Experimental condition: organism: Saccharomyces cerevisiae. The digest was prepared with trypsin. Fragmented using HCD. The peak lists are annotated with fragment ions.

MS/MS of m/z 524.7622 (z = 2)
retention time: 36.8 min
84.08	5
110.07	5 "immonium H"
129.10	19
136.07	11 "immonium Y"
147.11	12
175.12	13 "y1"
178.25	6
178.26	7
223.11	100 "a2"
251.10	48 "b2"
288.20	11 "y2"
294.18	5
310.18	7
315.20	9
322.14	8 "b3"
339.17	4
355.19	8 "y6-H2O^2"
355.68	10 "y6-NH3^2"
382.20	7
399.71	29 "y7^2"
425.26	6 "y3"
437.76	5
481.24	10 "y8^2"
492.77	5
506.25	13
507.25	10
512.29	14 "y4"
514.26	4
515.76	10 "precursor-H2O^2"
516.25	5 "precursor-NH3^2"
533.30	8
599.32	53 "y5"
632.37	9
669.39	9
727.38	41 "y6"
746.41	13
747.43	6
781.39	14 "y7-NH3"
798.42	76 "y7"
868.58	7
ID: SYAQSSHIR
Match probability: 0.99
Mods: none
Chemical formula: C44H69N15O15
Calculated mass: 1047.5098 Da
Precursor error: +0.1 ppm
Matched intensity: 73%
Bonds covered: 8 of 8
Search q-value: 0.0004